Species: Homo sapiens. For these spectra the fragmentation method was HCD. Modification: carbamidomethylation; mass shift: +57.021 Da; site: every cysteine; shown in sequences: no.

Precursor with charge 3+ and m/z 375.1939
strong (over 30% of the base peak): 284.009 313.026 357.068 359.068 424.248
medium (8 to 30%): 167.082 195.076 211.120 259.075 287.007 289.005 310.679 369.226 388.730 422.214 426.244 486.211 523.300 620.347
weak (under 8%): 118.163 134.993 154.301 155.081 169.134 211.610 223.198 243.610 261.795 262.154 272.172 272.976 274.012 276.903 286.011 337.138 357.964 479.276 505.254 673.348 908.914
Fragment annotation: 272.172: y(2) +PR, 369.226: y(3) +P, 426.244: y(4) +G, 523.300: y(5) +P, 262.154: y(5)(2+), 620.347: y(6) +P, 310.679: y(6)(2+), 388.730: y(7)(2+) +R, 424.248: y(8)(2+) +A, 259.075: b(2)-18, 486.211: b(4)-18, 243.610: b(4)-18(2+), 155.081: int. PG
Likeliest peptide: EM[Oxidation]ARPPGPPR
P(correct): 99%
Modified residues: oxidation on M2 | Formula: C47H78N16O14S | Mass error: -0.5 ppm | Bond coverage: 7 of 9 | Protein: Transcription factor Gibbin (AHDC1, Q5TGY3) | Organism: Homo sapiens | Residues the ladder does not order: E1-M2, P9-R10